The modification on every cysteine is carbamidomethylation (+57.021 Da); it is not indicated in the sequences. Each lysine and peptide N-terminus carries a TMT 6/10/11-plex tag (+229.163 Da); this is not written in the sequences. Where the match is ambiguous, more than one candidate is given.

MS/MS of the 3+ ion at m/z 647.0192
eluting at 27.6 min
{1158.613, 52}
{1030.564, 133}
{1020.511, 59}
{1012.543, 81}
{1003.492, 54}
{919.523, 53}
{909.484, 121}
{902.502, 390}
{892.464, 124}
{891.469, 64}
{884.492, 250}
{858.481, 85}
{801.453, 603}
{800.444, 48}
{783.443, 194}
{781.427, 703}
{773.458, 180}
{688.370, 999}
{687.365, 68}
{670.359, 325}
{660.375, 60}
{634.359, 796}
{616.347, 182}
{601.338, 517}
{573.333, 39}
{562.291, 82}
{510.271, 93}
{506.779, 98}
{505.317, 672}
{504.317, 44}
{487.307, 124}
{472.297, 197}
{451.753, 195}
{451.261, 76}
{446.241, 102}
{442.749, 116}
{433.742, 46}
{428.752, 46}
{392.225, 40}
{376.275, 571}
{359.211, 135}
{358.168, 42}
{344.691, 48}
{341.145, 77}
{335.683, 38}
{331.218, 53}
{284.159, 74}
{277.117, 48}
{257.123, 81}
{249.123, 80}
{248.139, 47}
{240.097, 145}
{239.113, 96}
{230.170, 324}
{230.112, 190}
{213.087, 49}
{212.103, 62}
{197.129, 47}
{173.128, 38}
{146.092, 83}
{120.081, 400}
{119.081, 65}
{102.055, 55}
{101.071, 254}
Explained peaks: imm Q (101.071), imm E (102.055), imm F (120.081), internal-TQ-H2O (212.103), internal-TQ (230.112), cleaved tag (230.170), internal-FE-CO (249.123), internal-QQ (257.123), internal-FE (277.117), a1 (331.218), b1 (359.211), y1 (376.275), y5-H2O²⁺ (446.241), b2 (472.297), y2-H2O (487.307), y2 (505.317), y6-H2O²⁺ (510.271), b3 (601.338), y3-H2O (616.347), y3 (634.359), a4 (660.375), b4-H2O (670.359), b4 (688.370), a5 (773.458), y4 (781.427), b5-H2O (783.443), b5 (801.453), b6-H2O (884.492), y5-H2O (891.469), y5-NH3 (892.464), b6 (902.502), y5 (909.484), b7-H2O (1012.543), y6-NH3 (1020.511), b7 (1030.564), b8 (1158.613)
Match: EIESLTQQFEEK (high, 99%)
Molecular formula: C80[13C]8H141N17[15N]2O29
Precursor mass error: +0.3 ppm
Bonds covered: 11 of 11
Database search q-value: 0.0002
Protein: Myosin-11 (MYH11, P10587)
Position in protein: 1406-1417
Protein's organism: Gallus gallus
Precursor neutral mass: 1938.036 Da
Residues whose order the peaks leave open: none

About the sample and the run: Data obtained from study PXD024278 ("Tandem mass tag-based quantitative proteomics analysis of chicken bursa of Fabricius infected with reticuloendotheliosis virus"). Origin (species): Gallus gallus. Conditions of this sample: strain: specific-pathogen-free chicken; material: bursa of Fabricius; fraction: 5. enzyme=trypsin. The instrument in this experiment was Q Exactive Plus; ions were fragmented by HCD.